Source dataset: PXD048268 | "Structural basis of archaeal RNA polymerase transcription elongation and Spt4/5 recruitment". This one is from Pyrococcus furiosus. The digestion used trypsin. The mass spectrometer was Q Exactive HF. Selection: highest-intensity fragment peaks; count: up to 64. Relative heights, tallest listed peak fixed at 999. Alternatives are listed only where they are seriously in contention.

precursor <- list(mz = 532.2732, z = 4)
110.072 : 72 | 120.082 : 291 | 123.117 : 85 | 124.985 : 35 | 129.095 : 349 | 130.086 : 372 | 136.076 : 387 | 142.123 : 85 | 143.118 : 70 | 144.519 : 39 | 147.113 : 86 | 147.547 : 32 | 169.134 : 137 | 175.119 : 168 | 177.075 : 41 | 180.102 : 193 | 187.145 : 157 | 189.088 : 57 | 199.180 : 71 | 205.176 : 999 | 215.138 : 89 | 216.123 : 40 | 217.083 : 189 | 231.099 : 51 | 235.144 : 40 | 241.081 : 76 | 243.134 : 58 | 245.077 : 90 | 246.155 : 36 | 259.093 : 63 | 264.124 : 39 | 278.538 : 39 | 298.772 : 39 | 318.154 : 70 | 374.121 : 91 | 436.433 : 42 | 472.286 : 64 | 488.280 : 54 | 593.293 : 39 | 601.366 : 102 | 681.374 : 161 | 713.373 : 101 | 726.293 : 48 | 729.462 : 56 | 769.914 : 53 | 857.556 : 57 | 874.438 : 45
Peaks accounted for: 175.119 (y1), 246.155 (y2), 488.280 (y4), 601.366 (y5), 729.462 (y6), 857.556 (y7), 713.373 (y11++), 769.914 (y12++), 215.138 (b2), 681.374 (y11-CH4SO++), 187.145 (a2), 374.121 (int(DEE)), 136.076 (immonium Y)
Suggested sequence: LTDEEIEEYM(ox)KKIELAR - very strong
Chemical formula: C92H152N22O33S
Matched intensity: 27%
Bond coverage: 9 of 16
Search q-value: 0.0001
Neutral mass: 2125.064 Da